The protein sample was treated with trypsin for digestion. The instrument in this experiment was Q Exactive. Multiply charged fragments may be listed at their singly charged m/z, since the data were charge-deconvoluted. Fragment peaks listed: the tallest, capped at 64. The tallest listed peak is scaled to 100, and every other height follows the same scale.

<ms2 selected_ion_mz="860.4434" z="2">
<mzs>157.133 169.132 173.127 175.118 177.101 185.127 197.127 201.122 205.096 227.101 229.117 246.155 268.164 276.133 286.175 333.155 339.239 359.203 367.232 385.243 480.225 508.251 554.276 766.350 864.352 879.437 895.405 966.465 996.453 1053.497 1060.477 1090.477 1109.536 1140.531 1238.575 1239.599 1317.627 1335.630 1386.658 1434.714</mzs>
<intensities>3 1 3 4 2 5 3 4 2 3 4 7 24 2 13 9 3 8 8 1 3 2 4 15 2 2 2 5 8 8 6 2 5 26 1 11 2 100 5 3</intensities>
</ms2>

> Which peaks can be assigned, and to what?
y1 +R at 175.12, y2 +A at 246.16, y4 +FD at 508.25, y7 +QQM at 895.41, y8 +T at 996.45, y9 +L at 1109.54, y10 +E at 1238.58, y11 +P at 1335.63, b2 +AL at 185.13, b3 +T at 286.18, b4 +V at 385.24, y11-H2O at 1317.63, b3-H2O at 268.16, b4-H2O at 367.23, a2 at 157.13, int(VP-CO) at 169.13, int(TV-CO) at 173.13, int(VP) at 197.13, int(TV) at 201.12, int(PE) at 227.10

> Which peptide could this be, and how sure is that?
ALTVPELTQQMFDAR, very strong